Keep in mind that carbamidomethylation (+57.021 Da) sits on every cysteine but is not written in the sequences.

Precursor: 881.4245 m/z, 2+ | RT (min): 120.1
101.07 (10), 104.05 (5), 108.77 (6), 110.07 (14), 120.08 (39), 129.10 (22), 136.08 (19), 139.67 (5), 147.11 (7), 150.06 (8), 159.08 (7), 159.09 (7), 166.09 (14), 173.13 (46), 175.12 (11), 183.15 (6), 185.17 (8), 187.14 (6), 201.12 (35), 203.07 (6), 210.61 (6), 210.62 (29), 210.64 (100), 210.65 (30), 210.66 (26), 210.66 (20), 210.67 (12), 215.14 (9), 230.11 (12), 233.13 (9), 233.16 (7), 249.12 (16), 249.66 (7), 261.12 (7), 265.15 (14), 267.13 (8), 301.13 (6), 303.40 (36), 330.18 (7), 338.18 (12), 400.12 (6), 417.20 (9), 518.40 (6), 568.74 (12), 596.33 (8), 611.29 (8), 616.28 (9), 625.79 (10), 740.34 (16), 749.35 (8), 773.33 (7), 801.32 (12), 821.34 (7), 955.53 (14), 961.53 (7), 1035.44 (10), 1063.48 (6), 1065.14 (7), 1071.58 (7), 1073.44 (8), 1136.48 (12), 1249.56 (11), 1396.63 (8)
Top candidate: SDITCSHPHTIFTVF
Certainty: 0.99
Modifications: only the fixed ones
Formula: C79H116N20O24S
Calculated mass: 1760.8192 Da
Error: +8.6 ppm
Cleavages seen: 9 of 14
Precursor neutral mass: 1760.834 Da
Residues whose order the peaks leave open: S1-D2, I3-T4, C5-H7, P8-H9
Fragment annotation:
120.08,imm. F
740.34,b13-H2O(2+)
166.09,y1
265.15,y2
110.07,imm. H
1136.48,b10
568.74,b10(2+)
801.32,b7
1249.56,b11
1035.44,b9
417.20,b4
616.28,b11-H2O(2+)
749.35,b13(2+)
1396.63,b12
596.33,int PHTIF
773.33,a7
961.53,y8
203.07,b2

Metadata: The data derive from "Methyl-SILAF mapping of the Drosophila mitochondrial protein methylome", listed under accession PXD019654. The sample was taken from Drosophila melanogaster. The peptides result from digestion with trypsin. The fragments were produced by HCD.